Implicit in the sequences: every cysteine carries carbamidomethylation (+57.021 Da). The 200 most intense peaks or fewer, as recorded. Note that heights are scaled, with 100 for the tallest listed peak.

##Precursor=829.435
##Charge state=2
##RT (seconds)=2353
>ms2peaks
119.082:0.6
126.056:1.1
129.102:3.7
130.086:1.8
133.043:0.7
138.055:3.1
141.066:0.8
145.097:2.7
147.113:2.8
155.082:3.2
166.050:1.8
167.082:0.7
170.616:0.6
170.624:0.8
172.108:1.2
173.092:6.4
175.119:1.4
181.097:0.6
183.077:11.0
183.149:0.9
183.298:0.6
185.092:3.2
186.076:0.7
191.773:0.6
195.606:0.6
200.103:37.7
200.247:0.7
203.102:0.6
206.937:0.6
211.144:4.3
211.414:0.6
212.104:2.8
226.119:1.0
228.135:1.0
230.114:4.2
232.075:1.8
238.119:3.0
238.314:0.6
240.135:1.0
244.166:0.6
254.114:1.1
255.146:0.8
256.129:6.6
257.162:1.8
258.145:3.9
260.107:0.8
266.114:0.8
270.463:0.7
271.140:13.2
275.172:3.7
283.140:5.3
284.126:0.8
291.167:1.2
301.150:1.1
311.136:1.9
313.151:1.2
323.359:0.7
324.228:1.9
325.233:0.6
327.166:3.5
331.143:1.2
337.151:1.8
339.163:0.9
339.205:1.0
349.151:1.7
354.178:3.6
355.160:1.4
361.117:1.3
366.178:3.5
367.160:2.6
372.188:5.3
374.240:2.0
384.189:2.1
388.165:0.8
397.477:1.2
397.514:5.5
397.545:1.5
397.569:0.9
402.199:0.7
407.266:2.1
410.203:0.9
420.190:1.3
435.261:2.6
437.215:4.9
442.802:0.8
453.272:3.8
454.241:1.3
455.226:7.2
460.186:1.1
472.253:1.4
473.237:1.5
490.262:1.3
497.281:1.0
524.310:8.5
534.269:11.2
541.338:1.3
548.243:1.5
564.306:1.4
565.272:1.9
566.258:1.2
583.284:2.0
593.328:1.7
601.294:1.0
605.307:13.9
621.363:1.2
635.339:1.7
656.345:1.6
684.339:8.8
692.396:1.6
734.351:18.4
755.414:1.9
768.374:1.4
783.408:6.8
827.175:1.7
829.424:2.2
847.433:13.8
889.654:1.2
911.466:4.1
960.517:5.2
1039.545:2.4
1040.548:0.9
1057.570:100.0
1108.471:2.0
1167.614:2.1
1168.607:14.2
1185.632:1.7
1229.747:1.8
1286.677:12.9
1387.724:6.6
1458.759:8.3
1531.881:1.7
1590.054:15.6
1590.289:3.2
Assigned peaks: 147.113 is y(1), 275.172 is y(2), 374.240 is y(3), 534.269 is y(4), 605.307 is y(5), 734.351 is y(6), 847.433 is y(7), 960.517 is y(8), 1057.570 is y(9), 1185.632 is y(10), 1286.677 is y(11), 1387.724 is y(12), 1458.759 is y(13), 200.103 is b(2), 271.140 is b(3), 372.188 is b(4), 473.237 is b(5), 601.294 is b(6), 129.102 is y(1)-H2O, 130.086 is y(1)-NH3, 257.162 is y(2)-H2O, 258.145 is y(2)-NH3, 472.253 is y(8)-NH3²⁺, 1167.614 is y(10)-H2O, 1168.607 is y(10)-NH3, 183.077 is b(2)-NH3, 254.114 is b(3)-NH3, 354.178 is b(4)-H2O, 355.160 is b(4)-NH3, 455.226 is b(5)-H2O, 583.284 is b(6)-H2O, 172.108 is a(2), 145.097 is int AT-CO, 155.082 is int AT-H2O, 173.092 is int AT, 183.149 is int PL-CO, 185.092 is int TT-H2O, 203.102 is int TT, 211.144 is int PL, 212.104 is int TQ-H2O, 226.119 is int QP, 228.135 is int VQ, 230.114 is int TQ, 232.075 is int AC, 260.107 is int CV, 283.140 is int QAT-H2O, 301.150 is int QAT, 324.228 is int PLI, 327.166 is int TQP, 331.143 is int ACV, 339.205 is int QPL, 361.117 is int EAC, 388.165 is int CVQ, 402.199 is int QATT, 453.272 is int PLIE, 460.186 is int EACV, 524.310 is int PLIEA, 684.339 is int PLIEAC, 133.043 is Imm-C(cam), 325.233 is int PLI iso1
Peptide call: AQATTQPLIEACVQK (0.99)
Modifications: only the fixed ones | Monoisotopic mass: 1656.8505 Da | Share of listed intensity explained: 74% | Bond coverage: 13 of 14 | Source protein: Transmembrane protein (A0A3Q0KUC1) | Position in protein: 51-65

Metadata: Source organism: Schistosoma mansoni. Sample details: material: esophageal fragment; time: adult, 45 days after mouse infection. The peptides result from digestion with trypsin.